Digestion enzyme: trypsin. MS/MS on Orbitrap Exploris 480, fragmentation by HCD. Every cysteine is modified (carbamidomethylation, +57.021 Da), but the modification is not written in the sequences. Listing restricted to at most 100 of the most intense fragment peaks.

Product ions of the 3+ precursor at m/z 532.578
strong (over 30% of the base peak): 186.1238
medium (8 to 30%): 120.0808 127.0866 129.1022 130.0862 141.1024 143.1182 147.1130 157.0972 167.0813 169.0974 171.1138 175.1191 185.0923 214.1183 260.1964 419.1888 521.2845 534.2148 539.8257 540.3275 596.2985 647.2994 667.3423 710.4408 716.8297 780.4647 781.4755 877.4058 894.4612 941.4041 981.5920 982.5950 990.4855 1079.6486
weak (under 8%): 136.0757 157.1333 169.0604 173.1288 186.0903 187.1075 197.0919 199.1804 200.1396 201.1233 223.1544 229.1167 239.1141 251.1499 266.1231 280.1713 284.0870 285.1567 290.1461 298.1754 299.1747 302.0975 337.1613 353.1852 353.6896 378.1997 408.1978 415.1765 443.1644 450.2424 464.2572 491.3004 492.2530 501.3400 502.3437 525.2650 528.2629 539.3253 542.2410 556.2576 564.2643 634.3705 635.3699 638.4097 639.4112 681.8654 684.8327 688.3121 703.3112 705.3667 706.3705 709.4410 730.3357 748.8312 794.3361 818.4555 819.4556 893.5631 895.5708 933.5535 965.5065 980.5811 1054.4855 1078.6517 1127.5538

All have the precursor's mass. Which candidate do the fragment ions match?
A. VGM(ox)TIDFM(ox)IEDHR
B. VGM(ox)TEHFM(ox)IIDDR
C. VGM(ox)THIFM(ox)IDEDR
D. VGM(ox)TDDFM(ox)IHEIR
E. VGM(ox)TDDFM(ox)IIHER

VGM(ox)THIFM(ox)IDEDR, candidate C.

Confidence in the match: confident, 99%
Peak annotations: imm(F) at 120.0808 | a2 at 129.1022 | b2 at 157.0972 | y1 at 175.1191 | y2 at 290.1461 | y3 at 419.1888 | y4 at 534.2148 | b5 at 542.2410 | y5 at 647.2994 | y12-CH4SO 2+ at 716.8297 | y6-CH4SO at 730.3357 | y12 2+ at 748.8312 | y6 at 794.3361 | y7-CH4SO at 877.4058 | y7 at 941.4041 | y8-CH4SO at 990.4855 | y8 at 1054.4855 | y9-CH4SO at 1127.5538